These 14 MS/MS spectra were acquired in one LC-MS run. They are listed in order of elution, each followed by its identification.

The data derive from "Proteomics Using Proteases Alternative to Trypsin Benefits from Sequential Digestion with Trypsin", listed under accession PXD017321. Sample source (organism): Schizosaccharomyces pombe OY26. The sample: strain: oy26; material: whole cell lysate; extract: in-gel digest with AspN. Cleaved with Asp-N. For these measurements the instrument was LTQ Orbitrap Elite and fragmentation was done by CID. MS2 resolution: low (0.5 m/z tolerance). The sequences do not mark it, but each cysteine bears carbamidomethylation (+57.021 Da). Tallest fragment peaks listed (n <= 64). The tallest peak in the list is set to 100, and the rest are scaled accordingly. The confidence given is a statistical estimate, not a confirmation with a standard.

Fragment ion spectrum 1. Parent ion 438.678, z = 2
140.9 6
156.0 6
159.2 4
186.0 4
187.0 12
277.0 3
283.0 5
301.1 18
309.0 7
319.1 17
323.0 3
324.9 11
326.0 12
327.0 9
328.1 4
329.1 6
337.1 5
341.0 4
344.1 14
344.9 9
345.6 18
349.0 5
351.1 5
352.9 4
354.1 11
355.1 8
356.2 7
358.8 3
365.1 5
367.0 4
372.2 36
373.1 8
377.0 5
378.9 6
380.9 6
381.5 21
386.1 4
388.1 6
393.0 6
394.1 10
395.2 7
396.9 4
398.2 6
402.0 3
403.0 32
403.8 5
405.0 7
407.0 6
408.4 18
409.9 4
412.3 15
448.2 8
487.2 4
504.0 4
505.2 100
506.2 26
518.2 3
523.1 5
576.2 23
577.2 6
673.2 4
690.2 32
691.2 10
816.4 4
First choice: ADNAGEYH
Reliability: high
Assigned peaks: [(156.0, "y1"), (187.0, "b2"), (283.0, "b3-H2O"), (301.1, "b3"), (319.1, "y2"), (345.6, "y6++"), (354.1, "b4-H2O"), (372.2, "b4"), (373.1, "b4 isotope"), (403.0, "y7++"), (448.2, "y3"), (487.2, "y4-H2O"), (505.2, "y4"), (506.2, "y4 isotope"), (576.2, "y5"), (577.2, "y5 isotope"), (673.2, "y6-NH3"), (690.2, "y6"), (691.2, "y6 isotope")]

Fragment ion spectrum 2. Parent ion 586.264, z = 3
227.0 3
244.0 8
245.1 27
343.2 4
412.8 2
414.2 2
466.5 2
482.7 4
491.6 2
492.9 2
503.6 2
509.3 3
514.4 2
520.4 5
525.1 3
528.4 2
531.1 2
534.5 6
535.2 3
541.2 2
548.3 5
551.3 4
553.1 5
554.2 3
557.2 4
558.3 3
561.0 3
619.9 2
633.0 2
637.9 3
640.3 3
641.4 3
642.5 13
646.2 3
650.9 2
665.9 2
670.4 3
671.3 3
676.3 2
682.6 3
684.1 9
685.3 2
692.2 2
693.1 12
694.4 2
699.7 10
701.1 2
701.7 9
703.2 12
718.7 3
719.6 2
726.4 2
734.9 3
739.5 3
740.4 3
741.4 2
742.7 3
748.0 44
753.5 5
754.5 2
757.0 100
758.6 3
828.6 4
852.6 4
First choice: DNSHVSHTELYTQPE
Reliability: fairly high
Assigned peaks: [(245.1, "y2"), (553.1, "b5"), (640.3, "b6"), (642.5, "b11++"), (684.1, "b12-H2O++"), (693.1, "b12++"), (748.0, "b13-H2O++"), (757.0, "b13++")]

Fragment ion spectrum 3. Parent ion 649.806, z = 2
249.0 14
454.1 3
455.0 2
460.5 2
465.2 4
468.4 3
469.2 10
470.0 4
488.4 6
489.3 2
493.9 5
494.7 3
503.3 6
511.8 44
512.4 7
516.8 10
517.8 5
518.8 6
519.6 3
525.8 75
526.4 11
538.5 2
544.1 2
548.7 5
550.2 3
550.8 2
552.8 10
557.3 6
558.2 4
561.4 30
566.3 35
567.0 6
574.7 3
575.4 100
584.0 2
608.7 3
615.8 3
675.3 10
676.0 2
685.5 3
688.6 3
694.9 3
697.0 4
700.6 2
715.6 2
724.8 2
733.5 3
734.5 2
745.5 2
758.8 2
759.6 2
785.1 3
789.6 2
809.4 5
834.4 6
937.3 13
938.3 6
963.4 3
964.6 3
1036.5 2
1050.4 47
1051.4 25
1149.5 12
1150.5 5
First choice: DGYETSRQIVM
Reliability: high
Assigned peaks: [(249.0, "y2"), (465.2, "b4"), (469.2, "b8++"), (516.8, "b9-H2O++"), (525.8, "b9++"), (566.3, "b5"), (575.4, "b10++"), (733.5, "y6"), (809.4, "b7"), (834.4, "y7"), (937.3, "b8"), (938.3, "b8 isotope"), (963.4, "y8"), (1050.4, "b9"), (1051.4, "b9 isotope"), (1149.5, "b10"), (1150.5, "b10 isotope")]

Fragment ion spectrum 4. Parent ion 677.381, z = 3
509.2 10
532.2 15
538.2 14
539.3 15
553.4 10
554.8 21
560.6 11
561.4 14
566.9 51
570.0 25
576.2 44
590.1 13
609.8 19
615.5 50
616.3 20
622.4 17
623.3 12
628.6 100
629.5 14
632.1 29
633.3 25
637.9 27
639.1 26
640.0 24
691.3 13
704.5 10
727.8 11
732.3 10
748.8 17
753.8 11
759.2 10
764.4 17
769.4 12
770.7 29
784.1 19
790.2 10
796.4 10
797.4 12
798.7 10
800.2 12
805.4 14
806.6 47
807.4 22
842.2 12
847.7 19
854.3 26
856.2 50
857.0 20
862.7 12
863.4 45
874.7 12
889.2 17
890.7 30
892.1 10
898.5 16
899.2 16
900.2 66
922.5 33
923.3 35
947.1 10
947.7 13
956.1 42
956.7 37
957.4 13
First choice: DAPIRPGVKDTLKYGVSIT
Reliability: high
Assigned peaks: [(553.4, "b5"), (576.2, "b11++"), (615.5, "y17+++"), (806.6, "b15++ or b8"), (856.2, "b16++"), (922.5, "y17++"), (956.1, "b18++")]

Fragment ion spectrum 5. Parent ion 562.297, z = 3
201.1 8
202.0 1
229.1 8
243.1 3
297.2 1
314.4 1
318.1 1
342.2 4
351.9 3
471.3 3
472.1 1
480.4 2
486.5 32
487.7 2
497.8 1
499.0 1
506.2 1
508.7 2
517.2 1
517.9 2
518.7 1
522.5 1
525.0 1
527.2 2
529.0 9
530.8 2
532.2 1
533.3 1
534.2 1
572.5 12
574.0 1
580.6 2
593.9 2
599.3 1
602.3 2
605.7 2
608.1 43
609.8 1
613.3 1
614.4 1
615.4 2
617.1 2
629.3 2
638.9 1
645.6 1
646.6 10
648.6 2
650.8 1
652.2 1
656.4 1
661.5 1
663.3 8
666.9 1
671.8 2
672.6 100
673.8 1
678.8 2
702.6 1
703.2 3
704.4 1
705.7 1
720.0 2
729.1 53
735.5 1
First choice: DLIEASPAVRLDKEE
Reliability: high
Assigned peaks: [(201.1, "a2"), (229.1, "b2"), (342.2, "b3"), (471.3, "b4"), (472.1, "b4 isotope"), (480.4, "y8++"), (486.5, "y13+++"), (527.2, "b10++"), (529.0, "y9++"), (572.5, "y10++"), (608.1, "y11++"), (663.3, "y12-H2O++"), (672.6, "y12++"), (729.1, "y13++")]

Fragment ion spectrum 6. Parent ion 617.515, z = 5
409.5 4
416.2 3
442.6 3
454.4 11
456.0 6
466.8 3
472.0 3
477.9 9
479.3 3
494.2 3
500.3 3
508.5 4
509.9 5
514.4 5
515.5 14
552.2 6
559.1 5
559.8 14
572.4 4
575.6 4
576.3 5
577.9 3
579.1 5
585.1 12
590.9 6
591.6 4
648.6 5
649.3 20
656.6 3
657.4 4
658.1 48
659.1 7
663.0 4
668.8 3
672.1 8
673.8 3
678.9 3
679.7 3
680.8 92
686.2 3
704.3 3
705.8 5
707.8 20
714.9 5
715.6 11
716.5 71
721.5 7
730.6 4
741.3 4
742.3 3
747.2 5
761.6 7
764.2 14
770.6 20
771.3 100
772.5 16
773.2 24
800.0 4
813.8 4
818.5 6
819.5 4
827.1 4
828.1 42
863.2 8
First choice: DLSSRGVHFLDSPELANQCGLSRKHIF
Reliability: fairly high
Assigned peaks: [(416.2, "y3"), (515.5, "y13+++"), (658.1, "b12++ or y17+++"), (680.8, "y11++"), (771.3, "b14++"), (863.2, "b16++")]

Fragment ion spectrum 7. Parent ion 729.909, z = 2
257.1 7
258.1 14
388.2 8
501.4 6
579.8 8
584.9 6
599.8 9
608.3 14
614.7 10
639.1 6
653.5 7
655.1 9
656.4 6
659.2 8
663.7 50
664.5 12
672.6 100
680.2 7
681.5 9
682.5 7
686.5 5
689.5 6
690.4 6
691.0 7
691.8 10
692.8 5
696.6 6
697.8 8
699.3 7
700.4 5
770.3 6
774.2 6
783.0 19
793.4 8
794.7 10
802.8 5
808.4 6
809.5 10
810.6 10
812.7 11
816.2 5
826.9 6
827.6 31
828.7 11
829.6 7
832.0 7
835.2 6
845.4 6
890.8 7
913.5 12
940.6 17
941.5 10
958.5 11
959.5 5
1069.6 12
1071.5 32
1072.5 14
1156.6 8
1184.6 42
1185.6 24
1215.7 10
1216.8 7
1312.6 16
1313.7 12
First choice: DQGSMLGRLLIQK
Reliability: high
Assigned peaks: [(257.1, "y2-H2O"), (258.1, "y2-NH3"), (501.4, "y4"), (579.8, "y10++"), (608.3, "y11++"), (672.6, "y12++"), (809.5, "y7-H2O"), (827.6, "y7"), (828.7, "y7 isotope"), (845.4, "b8"), (940.6, "y8"), (941.5, "y8 isotope"), (958.5, "b9"), (959.5, "b9 isotope"), (1071.5, "b10 or y9"), (1156.6, "a11"), (1184.6, "b11"), (1185.6, "b11 isotope"), (1215.7, "y11"), (1216.8, "y11 isotope"), (1312.6, "b12"), (1313.7, "b12 isotope")]

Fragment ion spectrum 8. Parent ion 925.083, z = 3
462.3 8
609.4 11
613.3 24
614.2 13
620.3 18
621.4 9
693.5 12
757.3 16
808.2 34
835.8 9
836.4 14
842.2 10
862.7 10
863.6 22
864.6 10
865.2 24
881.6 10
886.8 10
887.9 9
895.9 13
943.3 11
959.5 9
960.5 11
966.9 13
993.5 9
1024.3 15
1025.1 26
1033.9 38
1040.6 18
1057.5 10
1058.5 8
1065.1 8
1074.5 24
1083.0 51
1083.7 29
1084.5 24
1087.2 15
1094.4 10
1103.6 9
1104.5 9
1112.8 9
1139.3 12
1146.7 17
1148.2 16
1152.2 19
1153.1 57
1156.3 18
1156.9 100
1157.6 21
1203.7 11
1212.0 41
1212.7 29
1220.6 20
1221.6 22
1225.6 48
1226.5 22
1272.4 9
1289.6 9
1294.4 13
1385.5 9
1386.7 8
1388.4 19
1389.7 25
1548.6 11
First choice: DAFQFVEEHGEVCPANWHKGSDTI
Reliability: high
Assigned peaks: [(462.3, "b4"), (609.4, "b5"), (613.3, "y11++"), (620.3, "y6"), (621.4, "y6 isotope"), (693.5, "y12++"), (757.3, "y7"), (808.2, "y21-H2O+++"), (835.8, "y15++"), (881.6, "b23+++"), (886.8, "y23+++"), (943.3, "y8"), (1033.9, "y18++"), (1057.5, "y9"), (1058.5, "y9 isotope"), (1083.0, "y19++"), (1103.6, "b9"), (1156.9, "y20++"), (1220.6, "y21++"), (1225.6, "y11"), (1226.5, "y11 isotope"), (1289.6, "b11"), (1294.4, "y22++"), (1385.5, "y12"), (1386.7, "y12 isotope"), (1388.4, "b12"), (1548.6, "b13")]

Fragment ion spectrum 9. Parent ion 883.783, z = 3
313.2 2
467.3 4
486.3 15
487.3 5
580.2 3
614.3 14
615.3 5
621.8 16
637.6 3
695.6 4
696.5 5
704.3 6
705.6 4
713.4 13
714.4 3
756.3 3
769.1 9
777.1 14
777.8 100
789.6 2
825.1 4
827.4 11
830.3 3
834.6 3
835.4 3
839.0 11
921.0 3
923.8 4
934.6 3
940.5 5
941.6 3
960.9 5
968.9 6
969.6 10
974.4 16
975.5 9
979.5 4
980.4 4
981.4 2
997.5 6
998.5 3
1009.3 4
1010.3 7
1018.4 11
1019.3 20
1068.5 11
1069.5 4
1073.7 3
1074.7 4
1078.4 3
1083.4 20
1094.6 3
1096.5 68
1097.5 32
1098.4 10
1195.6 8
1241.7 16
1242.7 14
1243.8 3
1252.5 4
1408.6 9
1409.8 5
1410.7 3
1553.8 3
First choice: DAEHALSSWVPSQPAVNFVKPQIE
Reliability: fairly high
Assigned peaks: [(486.3, "y4"), (487.3, "y4 isotope"), (614.3, "y5"), (615.3, "y5 isotope"), (621.8, "y11++"), (713.4, "y6"), (714.4, "y6 isotope"), (777.8, "y14++"), (827.4, "y15++"), (968.9, "b18++"), (974.4, "y8"), (975.5, "y8 isotope"), (979.5, "b9-H2O"), (997.5, "b9"), (998.5, "b9 isotope"), (1018.4, "b19++"), (1068.5, "a10"), (1078.4, "b10-H2O"), (1096.5, "b10"), (1097.5, "b10 isotope"), (1241.7, "y11"), (1242.7, "y11 isotope"), (1408.6, "b13"), (1409.8, "b13 isotope"), (1553.8, "y14")]

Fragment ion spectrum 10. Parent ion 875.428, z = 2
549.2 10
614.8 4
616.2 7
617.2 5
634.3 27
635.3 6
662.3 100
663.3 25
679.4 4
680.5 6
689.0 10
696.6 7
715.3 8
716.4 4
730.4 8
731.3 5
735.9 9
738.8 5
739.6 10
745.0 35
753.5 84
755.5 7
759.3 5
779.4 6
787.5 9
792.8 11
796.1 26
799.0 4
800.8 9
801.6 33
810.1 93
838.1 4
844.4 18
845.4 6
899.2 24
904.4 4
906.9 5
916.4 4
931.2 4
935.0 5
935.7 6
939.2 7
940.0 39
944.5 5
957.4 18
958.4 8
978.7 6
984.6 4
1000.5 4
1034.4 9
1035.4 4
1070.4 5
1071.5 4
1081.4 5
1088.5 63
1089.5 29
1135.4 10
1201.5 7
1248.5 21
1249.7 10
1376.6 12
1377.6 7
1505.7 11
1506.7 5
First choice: DRYNLPDCTLQELI
Reliability: high
Assigned peaks: [(549.2, "b4"), (634.3, "a5"), (662.3, "b5"), (663.3, "b5 isotope"), (689.0, "b11++"), (716.4, "y6"), (753.5, "b12++"), (759.3, "b6"), (810.1, "b13++"), (1034.4, "b8"), (1035.4, "b8 isotope"), (1070.4, "y9-H2O"), (1088.5, "y9"), (1089.5, "y9 isotope"), (1135.4, "b9"), (1201.5, "y10"), (1248.5, "b10"), (1376.6, "b11"), (1377.6, "b11 isotope"), (1505.7, "b12"), (1506.7, "b12 isotope")]

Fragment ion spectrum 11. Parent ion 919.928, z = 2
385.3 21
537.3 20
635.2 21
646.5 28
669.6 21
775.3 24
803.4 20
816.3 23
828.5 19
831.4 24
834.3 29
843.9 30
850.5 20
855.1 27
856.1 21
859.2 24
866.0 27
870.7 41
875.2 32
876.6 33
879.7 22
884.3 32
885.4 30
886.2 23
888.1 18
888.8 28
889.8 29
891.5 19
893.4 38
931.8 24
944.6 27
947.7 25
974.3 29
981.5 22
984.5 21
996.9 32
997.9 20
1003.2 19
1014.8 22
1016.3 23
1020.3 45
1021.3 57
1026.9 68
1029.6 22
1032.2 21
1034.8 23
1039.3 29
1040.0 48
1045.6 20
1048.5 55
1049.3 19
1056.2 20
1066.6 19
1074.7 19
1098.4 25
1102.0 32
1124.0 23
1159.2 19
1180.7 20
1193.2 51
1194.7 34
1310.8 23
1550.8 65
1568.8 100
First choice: DVDSLEYELECTLPR
Reliability: fairly high
Assigned peaks: [(385.3, "y3"), (646.5, "y5"), (775.3, "y6"), (888.8, "y7"), (1180.7, "y9")]

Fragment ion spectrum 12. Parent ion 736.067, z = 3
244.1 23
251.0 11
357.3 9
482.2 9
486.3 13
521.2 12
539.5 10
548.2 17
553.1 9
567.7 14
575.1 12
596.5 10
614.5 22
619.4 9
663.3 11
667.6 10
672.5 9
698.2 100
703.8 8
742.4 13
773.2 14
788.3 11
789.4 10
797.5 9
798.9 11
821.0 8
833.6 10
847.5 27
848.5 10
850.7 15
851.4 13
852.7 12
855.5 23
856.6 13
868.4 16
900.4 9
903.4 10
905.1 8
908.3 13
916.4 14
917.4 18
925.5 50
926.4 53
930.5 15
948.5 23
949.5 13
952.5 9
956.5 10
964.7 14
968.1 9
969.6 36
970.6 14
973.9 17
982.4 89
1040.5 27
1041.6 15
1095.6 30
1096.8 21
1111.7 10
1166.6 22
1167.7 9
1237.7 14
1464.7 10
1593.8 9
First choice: DYIDRALTFAANLQKELPK
Reliability: high
Assigned peaks: [(244.1, "y2 or y4++"), (357.3, "y3"), (486.3, "y4"), (521.2, "y9++"), (539.5, "b9-H2O++"), (567.7, "y15+++"), (596.5, "y5-H2O"), (614.5, "y5"), (619.4, "b11++"), (663.3, "b5"), (698.2, "y18+++"), (742.4, "y6"), (847.5, "b7"), (848.5, "b7 isotope"), (850.7, "y15++"), (855.5, "y7"), (856.6, "y7 isotope"), (908.3, "y16++"), (925.5, "b16++"), (930.5, "b8-H2O"), (948.5, "b8"), (949.5, "b8 isotope"), (964.7, "y17++"), (969.6, "y8"), (970.6, "y8 isotope"), (982.4, "b17++"), (1040.5, "y9"), (1041.6, "y9 isotope"), (1095.6, "b9"), (1096.8, "b9 isotope"), (1111.7, "y10"), (1166.6, "b10"), (1167.7, "b10 isotope"), (1237.7, "b11"), (1464.7, "b13")]

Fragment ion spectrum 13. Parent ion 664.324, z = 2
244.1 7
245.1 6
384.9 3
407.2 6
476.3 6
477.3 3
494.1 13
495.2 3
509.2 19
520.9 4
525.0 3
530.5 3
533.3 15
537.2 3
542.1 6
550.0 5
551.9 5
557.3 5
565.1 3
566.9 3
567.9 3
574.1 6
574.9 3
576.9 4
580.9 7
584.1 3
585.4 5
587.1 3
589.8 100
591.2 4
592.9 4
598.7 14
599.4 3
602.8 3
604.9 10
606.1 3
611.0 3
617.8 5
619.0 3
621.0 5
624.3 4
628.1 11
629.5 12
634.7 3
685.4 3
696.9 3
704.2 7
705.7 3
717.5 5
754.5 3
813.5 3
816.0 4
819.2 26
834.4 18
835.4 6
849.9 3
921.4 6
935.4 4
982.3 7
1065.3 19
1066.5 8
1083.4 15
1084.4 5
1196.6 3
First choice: DQYSPLDYTIL
Reliability: high
Assigned peaks: [(244.1, "b2"), (245.1, "y2"), (407.2, "b3"), (494.1, "b4"), (495.2, "b4 isotope"), (509.2, "y4"), (574.1, "b5-NH3"), (591.2, "b5"), (624.3, "y5"), (704.2, "b6"), (819.2, "b7"), (834.4, "y7"), (835.4, "y7 isotope"), (921.4, "y8"), (982.3, "b8"), (1065.3, "b9-H2O"), (1083.4, "b9"), (1084.4, "b9 isotope"), (1196.6, "b10")]

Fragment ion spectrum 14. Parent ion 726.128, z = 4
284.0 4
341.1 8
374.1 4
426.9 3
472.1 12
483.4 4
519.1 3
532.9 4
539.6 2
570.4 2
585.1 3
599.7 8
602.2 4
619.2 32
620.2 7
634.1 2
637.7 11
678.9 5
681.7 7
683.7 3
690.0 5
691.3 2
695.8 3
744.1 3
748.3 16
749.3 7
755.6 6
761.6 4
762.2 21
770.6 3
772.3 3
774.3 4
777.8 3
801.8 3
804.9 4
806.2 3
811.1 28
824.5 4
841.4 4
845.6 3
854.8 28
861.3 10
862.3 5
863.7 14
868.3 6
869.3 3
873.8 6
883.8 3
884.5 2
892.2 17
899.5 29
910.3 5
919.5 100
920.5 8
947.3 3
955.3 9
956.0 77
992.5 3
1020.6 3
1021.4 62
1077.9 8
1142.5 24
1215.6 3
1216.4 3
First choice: DIAGRGIANPVATFRSVALMLEFMGHQ
Reliability: high
Assigned peaks: [(284.0, "y2"), (341.1, "y3"), (472.1, "y4"), (570.4, "b6"), (599.7, "b18+++"), (619.2, "y5"), (620.2, "y5 isotope"), (637.7, "b19+++"), (748.3, "y6"), (749.3, "y6 isotope"), (770.6, "b15++"), (811.1, "b23+++"), (861.3, "y7"), (862.3, "y7 isotope"), (863.7, "b17++"), (883.8, "y15++"), (899.5, "b18++"), (919.5, "y16++"), (956.0, "b19++"), (992.5, "y8"), (1021.4, "b20++"), (1077.9, "b21++"), (1142.5, "b22++"), (1215.6, "b23++")]